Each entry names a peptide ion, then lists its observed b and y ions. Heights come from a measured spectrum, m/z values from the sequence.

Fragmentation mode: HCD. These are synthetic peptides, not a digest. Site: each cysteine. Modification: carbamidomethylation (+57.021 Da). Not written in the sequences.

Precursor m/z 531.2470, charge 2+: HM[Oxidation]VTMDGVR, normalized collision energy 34
175.1190		27 [y1]
285.1016		28 [b2]
331.2088		75 [y3]
384.1700		4 [b3]
446.2358		3 [y4]
577.2762		9 [y5]
678.3239		43 [y6]
731.2851		5 [b6]
777.3923		100 [y7]
788.3066		4 [b7]
924.4277		31 [y8]

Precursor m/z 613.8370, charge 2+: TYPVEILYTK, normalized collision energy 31
147.1128		53 [y1]
248.1605		32 [y2]
265.1183		41 [b2]
411.2238		42 [y3]
433.2551		4 [y7^2]
481.7815		82 [y8^2]
524.3079		26 [y4]
637.3920		15 [y5]
703.3661		3 [b6]
766.4345		61 [y6]
816.4502		2 [b7]
865.5029		16 [y7]
962.5557		100 [y8]

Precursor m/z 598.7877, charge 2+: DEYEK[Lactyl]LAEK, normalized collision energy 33
147.1128		52 [y1]
245.0768		84 [b2]
276.1554		53 [y2]
347.1925		42 [y3]
408.1401		8 [b3]
460.2766		40 [y4]
476.7529		21 [y7^2]
660.3926		73 [y5]
789.4352		86 [y6]
952.4986		100 [y7]

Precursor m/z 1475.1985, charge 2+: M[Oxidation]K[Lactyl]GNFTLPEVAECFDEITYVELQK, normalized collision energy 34
275.1714		58 [y2]
348.1588		100 [b2]
388.2554		58 [y3]
517.2980		66 [y4]
519.2231		88 [b4]
616.3665		59 [y5]
666.2916		86 [b5]
779.4298		46 [y6]

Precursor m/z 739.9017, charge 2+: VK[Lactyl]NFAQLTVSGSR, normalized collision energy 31
175.1190		49 [y1]
262.1510		3 [y2]
300.1918		100 [b2]
319.1725		19 [y3]
406.2045		37 [y4]
414.2347		34 [b3]
437.2451		20 [b7^2]
505.2729		15 [y5]
537.3031		2 [b9^2]
590.3094		13 [y11^2]
606.3206		36 [y6]
719.4046		34 [y7]
847.4632		53 [y8]
873.4828		3 [b7]
918.5003		64 [y9]
974.5306		1 [b8]
1065.5687		38 [y10]
1179.6117		100 [y11]
1379.7278		1 [y12]

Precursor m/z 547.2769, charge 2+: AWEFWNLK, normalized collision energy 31
147.1128		19 [y1]
258.1237		93 [b2]
260.1969		30 [y2]
374.2398		25 [y3]
387.1663		13 [b3]
560.3191		39 [y4]
707.3875		100 [y5]
836.4301		52 [y6]
1022.5094		12 [y7]

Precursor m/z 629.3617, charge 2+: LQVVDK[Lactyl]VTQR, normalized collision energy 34
175.1190		22 [y1]
242.1499		80 [b2]
303.1775		4 [y2]
341.2183		17 [b3]
404.2252		13 [y3]
409.7220		1 [y6^2]
440.2867		2 [b4]
503.2936		13 [y4]
572.8196		1 [y9^2]
703.4097		33 [y5]
818.4366		50 [y6]
917.5051		69 [y7]
1016.5735		100 [y8]
1144.6321		3 [y9]

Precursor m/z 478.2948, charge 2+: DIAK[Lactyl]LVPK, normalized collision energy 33
147.1128		44 [y1]
229.1183		26 [b2]
244.1656		100 [y2]
300.1554		4 [b3]
343.2340		16 [y3]
364.2393		3 [y6^2]
420.7813		1 [y7^2]
456.3181		16 [y4]
500.2715		10 [b4]
613.3555		2 [b5]
656.4341		14 [y5]
727.4713		60 [y6]

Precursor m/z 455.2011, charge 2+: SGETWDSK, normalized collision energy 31
145.0608		32 [b2]
147.1128		100 [y1]
234.1448		24 [y2]
268.1292		5 [y4^2]
274.1034		9 [b3]
318.6530		1 [y5^2]
349.1718		12 [y3]
375.1510		3 [b4]
535.2511		13 [y4]
561.2303		1 [b5]
636.2988		25 [y5]
765.3414		9 [y6]
822.3629		14 [y7]

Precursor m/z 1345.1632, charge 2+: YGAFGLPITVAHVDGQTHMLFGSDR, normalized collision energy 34
175.1190		41 [y1]
221.0921		26 [b2]
292.1292		20 [b3]
434.1994		26 [y4]
496.2191		9 [b5]
581.2678		16 [y5]
609.3031		7 [b6]
694.3519		23 [y6]
800.3702		8 [y14^2]
825.3923		16 [y7]
885.4230		9 [y16^2]
935.9468		8 [y17^2]
962.4512		20 [y8]
1041.0153		15 [y19^2]
1063.4989		18 [y9]
1191.5575		6 [y10]
1227.6521		6 [b12]
1248.5790		100 [y11]
1363.6060		33 [y12]
1462.6743		30 [y13]
1599.7333		35 [y14]
1670.7704		41 [y15]
1769.8387		13 [y16]
1870.8865		12 [y17]

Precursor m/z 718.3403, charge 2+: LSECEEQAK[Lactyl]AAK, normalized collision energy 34
147.1128		67 [y1]
201.1234		50 [b2]
218.1499		56 [y2]
289.1870		94 [y3]
330.1660		21 [b3]
489.3031		72 [y4]
560.3402		87 [y5]
688.3988		55 [y6]
817.4414		94 [y7]
946.4840		100 [y8]

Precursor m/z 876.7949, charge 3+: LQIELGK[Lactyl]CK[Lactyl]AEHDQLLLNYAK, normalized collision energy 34
147.1128		11 [y1]
218.1499		19 [y2]
242.1499		100 [b2]
355.2340		12 [b3]
381.2133		19 [y3]
484.2766		11 [b4]
495.2562		22 [y4]
607.8300		2 [y10^2]
608.3402		17 [y5]
707.8699		2 [y12^2]
721.4243		10 [y6]
807.9279		4 [y13^2]
834.5084		20 [y7]
962.5670		7 [y8]
1016.5120		5 [y16^2]
1077.5939		10 [y9]
1214.6528		10 [y10]
1343.6954		8 [y11]
1414.7325		10 [y12]
1614.8486		4 [y13]